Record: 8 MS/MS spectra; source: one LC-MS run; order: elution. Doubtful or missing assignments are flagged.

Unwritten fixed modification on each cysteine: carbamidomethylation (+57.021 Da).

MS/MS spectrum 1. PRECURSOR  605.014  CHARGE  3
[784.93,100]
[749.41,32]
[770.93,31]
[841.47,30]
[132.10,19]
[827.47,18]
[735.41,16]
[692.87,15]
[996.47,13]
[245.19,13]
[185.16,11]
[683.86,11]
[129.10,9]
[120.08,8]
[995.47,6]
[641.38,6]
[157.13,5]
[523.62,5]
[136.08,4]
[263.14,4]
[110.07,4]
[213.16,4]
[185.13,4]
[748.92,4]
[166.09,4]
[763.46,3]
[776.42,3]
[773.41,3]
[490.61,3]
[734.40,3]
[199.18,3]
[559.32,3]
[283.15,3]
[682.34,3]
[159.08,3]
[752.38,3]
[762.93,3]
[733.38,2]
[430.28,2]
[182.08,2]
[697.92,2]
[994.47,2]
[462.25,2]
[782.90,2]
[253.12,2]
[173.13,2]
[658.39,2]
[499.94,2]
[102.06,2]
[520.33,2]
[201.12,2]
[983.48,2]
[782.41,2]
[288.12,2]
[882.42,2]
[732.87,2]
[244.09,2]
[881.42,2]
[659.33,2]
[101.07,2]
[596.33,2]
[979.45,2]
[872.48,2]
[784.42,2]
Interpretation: no peptide assigned

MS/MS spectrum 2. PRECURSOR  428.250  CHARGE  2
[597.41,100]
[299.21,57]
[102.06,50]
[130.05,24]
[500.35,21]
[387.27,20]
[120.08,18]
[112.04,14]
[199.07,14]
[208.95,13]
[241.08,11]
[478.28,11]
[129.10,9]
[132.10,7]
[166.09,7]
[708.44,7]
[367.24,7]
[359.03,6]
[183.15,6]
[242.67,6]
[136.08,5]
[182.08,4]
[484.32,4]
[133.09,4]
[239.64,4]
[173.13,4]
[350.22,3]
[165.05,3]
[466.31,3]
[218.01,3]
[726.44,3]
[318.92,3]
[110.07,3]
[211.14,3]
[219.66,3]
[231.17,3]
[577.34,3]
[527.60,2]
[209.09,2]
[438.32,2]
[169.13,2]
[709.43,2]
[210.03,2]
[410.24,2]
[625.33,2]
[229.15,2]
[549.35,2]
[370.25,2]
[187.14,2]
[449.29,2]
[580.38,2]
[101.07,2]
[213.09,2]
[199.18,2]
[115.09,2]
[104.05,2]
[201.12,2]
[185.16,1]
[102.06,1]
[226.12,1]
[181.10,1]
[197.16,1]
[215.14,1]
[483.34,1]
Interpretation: [Acetyl]-SEPIRVL (very strong)
Source protein: Malate dehydrogenase, cytoplasmic (MDH1, P40925) | Order taken from the database: none
Fragment matches:
[597.41,100] "y(5)"
[299.21,57] "y(5)++"
[102.06,50] "a(1)"
[130.05,24] "b(1)"
[500.35,21] "y(4)"
[387.27,20] "y(3)"
[120.08,18] "?"
[112.04,14] "?"
[199.07,14] "?"
[208.95,13] "?"
[241.08,11] "b(2)-H2O"
[478.28,11] "?"
[129.10,9] "?"
[132.10,7] "y(1)"
[166.09,7] "?"
[708.44,7] "y(6)-H2O"
[367.24,7] "int PIR"
[359.03,6] "?"
[183.15,6] "int PI-CO"
[242.67,6] "?"
[136.08,5] "?"
[182.08,4] "?"
[484.32,4] "?"
[133.09,4] "?"
[239.64,4] "?"
[173.13,4] "?"
[350.22,3] "?"
[165.05,3] "?"
[466.31,3] "int PIRV"
[218.01,3] "?"
[726.44,3] "?"
[318.92,3] "?"
[110.07,3] "?"
[211.14,3] "int PI"
[219.66,3] "?"
[231.17,3] "y(2)"
[577.34,3] "?"
[527.60,2] "?"
[209.09,2] "?"
[438.32,2] "?"
[169.13,2] "?"
[709.43,2] "y(6)-NH3"
[210.03,2] "?"
[410.24,2] "?"
[625.33,2] "b(5)"
[229.15,2] "?"
[549.35,2] "?"
[370.25,2] "y(3)-NH3"
[187.14,2] "?"
[449.29,2] "?"
[580.38,2] "y(5)-NH3"
[101.07,2] "?"
[213.09,2] "?"
[199.18,2] "?"
[115.09,2] "?"
[104.05,2] "?"
[201.12,2] "?"
[185.16,1] "?"
[102.06,1] "?"
[226.12,1] "?"
[181.10,1] "?"
[197.16,1] "?"
[215.14,1] "?"
[483.34,1] "?"

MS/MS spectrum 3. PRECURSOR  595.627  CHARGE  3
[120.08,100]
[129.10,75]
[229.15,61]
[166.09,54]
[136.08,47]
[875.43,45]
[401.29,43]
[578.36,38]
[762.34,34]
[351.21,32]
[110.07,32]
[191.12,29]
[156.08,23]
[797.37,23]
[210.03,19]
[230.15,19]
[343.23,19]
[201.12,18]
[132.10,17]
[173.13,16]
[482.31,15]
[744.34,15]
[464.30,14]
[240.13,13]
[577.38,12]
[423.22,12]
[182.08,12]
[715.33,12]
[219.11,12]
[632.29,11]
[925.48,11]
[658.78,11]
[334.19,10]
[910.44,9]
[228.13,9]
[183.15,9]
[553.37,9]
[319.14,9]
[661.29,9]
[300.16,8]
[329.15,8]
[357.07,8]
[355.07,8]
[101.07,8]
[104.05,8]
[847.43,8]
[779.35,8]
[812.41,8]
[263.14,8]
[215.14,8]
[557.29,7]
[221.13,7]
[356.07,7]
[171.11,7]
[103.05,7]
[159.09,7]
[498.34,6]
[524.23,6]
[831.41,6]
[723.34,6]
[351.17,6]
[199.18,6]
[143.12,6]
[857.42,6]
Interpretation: ERYPDTLLGSTEKEF (strong)
Source protein: A-type voltage-gated potassium channel KCND3 (KCND3, Q9UK17) | Order taken from the database: E1-D5, G9-E12, K13-E14
Fragment matches:
[120.08,100] "imm F"
[129.10,75] "?"
[229.15,61] "?"
[166.09,54] "y(1)"
[136.08,47] "imm Y"
[875.43,45] "b(7)"
[401.29,43] "?"
[578.36,38] "?"
[762.34,34] "b(6)"
[351.21,32] "?"
[110.07,32] "?"
[191.12,29] "?"
[156.08,23] "?"
[797.37,23] "y(7)"
[210.03,19] "?"
[230.15,19] "?"
[343.23,19] "?"
[201.12,18] "?"
[132.10,17] "?"
[173.13,16] "?"
[482.31,15] "?"
[744.34,15] "b(6)-H2O"
[464.30,14] "?"
[240.13,13] "?"
[577.38,12] "?"
[423.22,12] "y(3)"
[182.08,12] "?"
[715.33,12] "?"
[219.11,12] "?"
[632.29,11] "?"
[925.48,11] "?"
[658.78,11] "?"
[334.19,10] "?"
[910.44,9] "y(8)"
[228.13,9] "?"
[183.15,9] "?"
[553.37,9] "?"
[319.14,9] "?"
[661.29,9] "b(5)"
[300.16,8] "?"
[329.15,8] "?"
[357.07,8] "?"
[355.07,8] "?"
[101.07,8] "?"
[104.05,8] "?"
[847.43,8] "a(7)"
[779.35,8] "y(7)-H2O"
[812.41,8] "?"
[263.14,8] "?"
[215.14,8] "?"
[557.29,7] "?"
[221.13,7] "?"
[356.07,7] "?"
[171.11,7] "?"
[103.05,7] "?"
[159.09,7] "?"
[498.34,6] "?"
[524.23,6] "?"
[831.41,6] "?"
[723.34,6] "?"
[351.17,6] "?"
[199.18,6] "?"
[143.12,6] "?"
[857.42,6] "b(7)-H2O"

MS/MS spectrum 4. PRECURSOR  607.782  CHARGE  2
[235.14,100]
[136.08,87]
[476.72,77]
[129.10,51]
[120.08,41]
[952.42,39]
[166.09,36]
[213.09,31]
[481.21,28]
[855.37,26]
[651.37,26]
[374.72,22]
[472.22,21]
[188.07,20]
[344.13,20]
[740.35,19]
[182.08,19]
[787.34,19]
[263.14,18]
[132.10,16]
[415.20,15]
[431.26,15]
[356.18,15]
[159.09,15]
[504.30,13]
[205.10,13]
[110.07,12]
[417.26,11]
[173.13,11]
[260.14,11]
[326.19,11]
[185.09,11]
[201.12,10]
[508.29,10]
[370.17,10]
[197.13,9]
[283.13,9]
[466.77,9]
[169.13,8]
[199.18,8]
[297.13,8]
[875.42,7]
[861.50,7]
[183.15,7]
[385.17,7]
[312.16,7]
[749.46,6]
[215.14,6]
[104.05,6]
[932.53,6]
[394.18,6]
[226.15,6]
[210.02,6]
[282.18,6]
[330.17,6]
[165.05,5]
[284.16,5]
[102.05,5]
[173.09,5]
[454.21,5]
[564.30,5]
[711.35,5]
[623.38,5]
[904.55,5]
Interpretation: YVPDMKPSMF (strong)
Source protein: Heat shock protein 75 kDa, mitochondrial (TRAP1, Q12931) | Order taken from the database: Y1-V2, M5-K6, P7-S8
Fragment matches:
[235.14,100] "a(2)"
[136.08,87] "imm Y"
[476.72,77] "y(8)++"
[129.10,51] "?"
[120.08,41] "imm F"
[952.42,39] "y(8)"
[166.09,36] "y(1)"
[213.09,31] "int PD"
[481.21,28] "y(4)"
[855.37,26] "y(7)"
[651.37,26] "?"
[374.72,22] "?"
[472.22,21] "int PDMK"
[188.07,20] "?"
[344.13,20] "int PDM"
[740.35,19] "y(6)"
[182.08,19] "?"
[787.34,19] "?"
[263.14,18] "b(2)"
[132.10,16] "?"
[415.20,15] "?"
[431.26,15] "?"
[356.18,15] "?"
[159.09,15] "?"
[504.30,13] "?"
[205.10,13] "?"
[110.07,12] "?"
[417.26,11] "?"
[173.13,11] "?"
[260.14,11] "int MK"
[326.19,11] "?"
[185.09,11] "int PS"
[201.12,10] "?"
[508.29,10] "?"
[370.17,10] "?"
[197.13,9] "int VP"
[283.13,9] "?"
[466.77,9] "?"
[169.13,8] "int VP-CO"
[199.18,8] "?"
[297.13,8] "y(2)"
[875.42,7] "?"
[861.50,7] "?"
[183.15,7] "?"
[385.17,7] "?"
[312.16,7] "int VPD"
[749.46,6] "?"
[215.14,6] "?"
[104.05,6] "imm M"
[932.53,6] "?"
[394.18,6] "?"
[226.15,6] "int KP"
[210.02,6] "?"
[282.18,6] "?"
[330.17,6] "?"
[165.05,5] "?"
[284.16,5] "?"
[102.05,5] "?"
[173.09,5] "?"
[454.21,5] "?"
[564.30,5] "?"
[711.35,5] "?"
[623.38,5] "?"
[904.55,5] "?"

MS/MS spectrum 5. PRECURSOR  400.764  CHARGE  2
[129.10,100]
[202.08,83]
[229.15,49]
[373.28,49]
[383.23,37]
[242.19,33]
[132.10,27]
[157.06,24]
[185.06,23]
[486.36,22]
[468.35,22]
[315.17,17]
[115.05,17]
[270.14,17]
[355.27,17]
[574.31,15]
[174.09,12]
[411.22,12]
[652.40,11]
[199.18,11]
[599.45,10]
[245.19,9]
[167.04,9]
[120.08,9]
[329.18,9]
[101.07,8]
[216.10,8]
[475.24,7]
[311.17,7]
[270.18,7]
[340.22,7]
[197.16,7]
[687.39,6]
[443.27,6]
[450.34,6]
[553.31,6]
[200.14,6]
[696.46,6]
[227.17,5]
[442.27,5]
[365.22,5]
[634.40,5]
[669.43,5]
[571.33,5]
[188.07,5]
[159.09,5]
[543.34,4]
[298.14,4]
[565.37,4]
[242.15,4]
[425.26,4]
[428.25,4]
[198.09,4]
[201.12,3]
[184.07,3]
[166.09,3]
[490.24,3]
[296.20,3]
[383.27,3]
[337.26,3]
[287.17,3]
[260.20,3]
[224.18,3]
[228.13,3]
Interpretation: SNLIKLL (strong)
Order taken from the database: S1-N2
Fragment matches:
[129.10,100] "?"
[202.08,83] "b(2)"
[229.15,49] "?"
[373.28,49] "y(3)"
[383.23,37] "?"
[242.19,33] "?"
[132.10,27] "y(1)"
[157.06,24] "?"
[185.06,23] "b(2)-NH3"
[486.36,22] "y(4)"
[468.35,22] "y(4)-H2O"
[315.17,17] "b(3)"
[115.05,17] "?"
[270.14,17] "?"
[355.27,17] "y(3)-H2O"
[574.31,15] "?"
[174.09,12] "a(2)"
[411.22,12] "b(4)-NH3"
[652.40,11] "b(6)-NH3"
[199.18,11] "?"
[599.45,10] "y(5)"
[245.19,9] "y(2)"
[167.04,9] "?"
[120.08,9] "?"
[329.18,9] "?"
[101.07,8] "?"
[216.10,8] "?"
[475.24,7] "?"
[311.17,7] "?"
[270.18,7] "?"
[340.22,7] "?"
[197.16,7] "?"
[687.39,6] "?"
[443.27,6] "?"
[450.34,6] "?"
[553.31,6] "?"
[200.14,6] "?"
[696.46,6] "y(6)-NH3"
[227.17,5] "y(2)-H2O"
[442.27,5] "?"
[365.22,5] "?"
[634.40,5] "?"
[669.43,5] "b(6)"
[571.33,5] "?"
[188.07,5] "?"
[159.09,5] "?"
[543.34,4] "?"
[298.14,4] "b(3)-NH3"
[565.37,4] "?"
[242.15,4] "?"
[425.26,4] "?"
[428.25,4] "b(4)"
[198.09,4] "?"
[201.12,3] "?"
[184.07,3] "b(2)-H2O"
[166.09,3] "?"
[490.24,3] "?"
[296.20,3] "?"
[383.27,3] "?"
[337.26,3] "?"
[287.17,3] "a(3)"
[260.20,3] "?"
[224.18,3] "?"
[228.13,3] "?"

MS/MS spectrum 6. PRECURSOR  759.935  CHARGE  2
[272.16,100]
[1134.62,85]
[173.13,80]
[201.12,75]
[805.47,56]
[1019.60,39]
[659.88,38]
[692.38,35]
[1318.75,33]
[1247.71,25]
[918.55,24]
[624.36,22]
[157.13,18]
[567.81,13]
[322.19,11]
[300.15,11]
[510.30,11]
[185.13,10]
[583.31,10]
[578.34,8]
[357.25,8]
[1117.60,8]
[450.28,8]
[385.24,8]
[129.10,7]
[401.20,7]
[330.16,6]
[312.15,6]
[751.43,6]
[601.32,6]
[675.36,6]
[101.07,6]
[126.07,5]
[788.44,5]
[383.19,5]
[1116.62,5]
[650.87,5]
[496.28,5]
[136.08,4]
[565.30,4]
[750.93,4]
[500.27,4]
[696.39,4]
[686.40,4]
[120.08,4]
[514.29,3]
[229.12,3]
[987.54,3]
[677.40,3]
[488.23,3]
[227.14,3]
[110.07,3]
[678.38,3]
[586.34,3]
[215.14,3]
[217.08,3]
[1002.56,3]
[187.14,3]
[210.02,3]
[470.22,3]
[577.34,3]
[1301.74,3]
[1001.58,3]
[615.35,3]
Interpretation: SIAIDTIINQKRF (strong)
Order taken from the database: S1-I2
Fragment matches:
[272.16,100] "b(3)"
[1134.62,85] "y(9)"
[173.13,80] "a(2)"
[201.12,75] "b(2)"
[805.47,56] "y(6)"
[1019.60,39] "y(8)"
[659.88,38] "y(11)++"
[692.38,35] "y(5)"
[1318.75,33] "y(11)"
[1247.71,25] "y(10)"
[918.55,24] "y(7)"
[624.36,22] "y(10)++"
[157.13,18] "int IA-CO"
[567.81,13] "y(9)++"
[322.19,11] "y(2)"
[300.15,11] "int AID"
[510.30,11] "y(8)++"
[185.13,10] "int IA"
[583.31,10] "b(6)-H2O"
[578.34,8] "y(4)"
[357.25,8] "a(4)"
[1117.60,8] "y(9)-NH3"
[450.28,8] "y(3)"
[385.24,8] "b(4)"
[129.10,7] "?"
[401.20,7] "int AIDT"
[330.16,6] "int IDT"
[312.15,6] "int IDT-H2O"
[751.43,6] "precursor-NH3++"
[601.32,6] "b(6)"
[675.36,6] "y(5)-NH3"
[101.07,6] "imm Q"
[126.07,5] "?"
[788.44,5] "y(6)-NH3"
[383.19,5] "?"
[1116.62,5] "y(9)-H2O"
[650.87,5] "y(11)-H2O++"
[496.28,5] "?"
[136.08,4] "?"
[565.30,4] "?"
[750.93,4] "precursor-H2O++"
[500.27,4] "b(5)"
[696.39,4] "b(7)-H2O"
[686.40,4] "?"
[120.08,4] "imm F"
[514.29,3] "?"
[229.12,3] "int ID"
[987.54,3] "?"
[677.40,3] "b(12)++"
[488.23,3] "?"
[227.14,3] "?"
[110.07,3] "?"
[678.38,3] "?"
[586.34,3] "?"
[215.14,3] "int TI"
[217.08,3] "int DT"
[1002.56,3] "y(8)-NH3"
[187.14,3] "int TI-CO"
[210.02,3] "?"
[470.22,3] "?"
[577.34,3] "?"
[1301.74,3] "?"
[1001.58,3] "y(8)-H2O"
[615.35,3] "y(10)-H2O++"

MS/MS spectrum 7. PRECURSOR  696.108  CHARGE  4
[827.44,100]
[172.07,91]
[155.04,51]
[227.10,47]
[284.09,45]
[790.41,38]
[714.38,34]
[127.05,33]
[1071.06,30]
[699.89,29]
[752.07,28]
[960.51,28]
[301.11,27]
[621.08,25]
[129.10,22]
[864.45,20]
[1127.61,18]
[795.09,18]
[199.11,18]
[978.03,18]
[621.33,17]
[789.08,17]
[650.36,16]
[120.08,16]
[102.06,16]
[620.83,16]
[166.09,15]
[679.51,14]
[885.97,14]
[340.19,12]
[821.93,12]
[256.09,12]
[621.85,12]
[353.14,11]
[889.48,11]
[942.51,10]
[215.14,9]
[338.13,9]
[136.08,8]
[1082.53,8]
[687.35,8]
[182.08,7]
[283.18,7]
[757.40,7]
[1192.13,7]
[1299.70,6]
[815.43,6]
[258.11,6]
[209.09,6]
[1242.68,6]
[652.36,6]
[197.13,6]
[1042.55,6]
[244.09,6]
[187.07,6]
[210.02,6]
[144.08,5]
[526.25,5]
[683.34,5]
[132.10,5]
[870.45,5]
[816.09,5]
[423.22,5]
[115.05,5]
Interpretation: unassigned

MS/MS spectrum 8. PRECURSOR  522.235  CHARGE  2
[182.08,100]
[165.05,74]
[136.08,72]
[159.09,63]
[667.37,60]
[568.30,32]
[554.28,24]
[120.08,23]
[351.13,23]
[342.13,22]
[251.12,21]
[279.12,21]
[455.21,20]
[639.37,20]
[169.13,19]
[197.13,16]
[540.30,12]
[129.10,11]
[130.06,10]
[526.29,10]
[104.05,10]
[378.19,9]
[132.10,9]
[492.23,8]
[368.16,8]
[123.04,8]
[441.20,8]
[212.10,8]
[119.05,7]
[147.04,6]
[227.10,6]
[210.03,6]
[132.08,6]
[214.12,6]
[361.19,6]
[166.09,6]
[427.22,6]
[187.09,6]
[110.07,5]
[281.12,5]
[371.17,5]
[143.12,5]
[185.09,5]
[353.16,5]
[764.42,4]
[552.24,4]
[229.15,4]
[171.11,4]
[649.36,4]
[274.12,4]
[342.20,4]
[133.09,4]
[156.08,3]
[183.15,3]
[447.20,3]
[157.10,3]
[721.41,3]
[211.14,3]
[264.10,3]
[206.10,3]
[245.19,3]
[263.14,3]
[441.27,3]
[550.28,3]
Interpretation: MFVNPSWY (strong)
Source protein: Lysocardiolipin acyltransferase 1 (LCLAT1, Q6UWP7) | Order taken from the database: M1-F2, V3-N4, P5-S6
Fragment matches:
[182.08,100] "y(1)"
[165.05,74] "?"
[136.08,72] "imm Y"
[159.09,63] "imm W"
[667.37,60] "?"
[568.30,32] "?"
[554.28,24] "?"
[120.08,23] "imm F"
[351.13,23] "?"
[342.13,22] "?"
[251.12,21] "a(2)"
[279.12,21] "b(2)"
[455.21,20] "?"
[639.37,20] "?"
[169.13,19] "?"
[197.13,16] "?"
[540.30,12] "?"
[129.10,11] "?"
[130.06,10] "?"
[526.29,10] "?"
[104.05,10] "imm M"
[378.19,9] "?"
[132.10,9] "?"
[492.23,8] "b(4)"
[368.16,8] "y(2)"
[123.04,8] "?"
[441.20,8] "?"
[212.10,8] "?"
[119.05,7] "?"
[147.04,6] "?"
[227.10,6] "?"
[210.03,6] "?"
[132.08,6] "?"
[214.12,6] "?"
[361.19,6] "int FVN"
[166.09,6] "?"
[427.22,6] "?"
[187.09,6] "?"
[110.07,5] "?"
[281.12,5] "?"
[371.17,5] "int PSW"
[143.12,5] "?"
[185.09,5] "?"
[353.16,5] "int PSW-H2O"
[764.42,4] "?"
[552.24,4] "y(4)"
[229.15,4] "?"
[171.11,4] "?"
[649.36,4] "?"
[274.12,4] "?"
[342.20,4] "?"
[133.09,4] "?"
[156.08,3] "?"
[183.15,3] "?"
[447.20,3] "?"
[157.10,3] "?"
[721.41,3] "?"
[211.14,3] "?"
[264.10,3] "?"
[206.10,3] "?"
[245.19,3] "?"
[263.14,3] "?"
[441.27,3] "?"
[550.28,3] "?"

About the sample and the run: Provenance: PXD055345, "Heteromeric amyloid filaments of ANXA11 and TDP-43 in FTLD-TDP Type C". The sample under study is from Homo sapiens. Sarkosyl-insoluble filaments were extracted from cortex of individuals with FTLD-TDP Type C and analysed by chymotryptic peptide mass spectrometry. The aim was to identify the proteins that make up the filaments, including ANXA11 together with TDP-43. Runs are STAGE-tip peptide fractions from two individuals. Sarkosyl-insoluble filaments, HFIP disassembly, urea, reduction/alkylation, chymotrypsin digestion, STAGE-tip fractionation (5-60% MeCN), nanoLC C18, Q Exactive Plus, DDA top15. Sample conditions: material: prefrontal cortex, sarkosyl-insoluble filament extract; clinical group: FTLD-TDP type C; extract: sarkosyl-insoluble, chymotrypsin digest; fraction: 2. The protease used was chymotrypsin. MS instrument: Q Exactive Plus | fragmentation: HCD.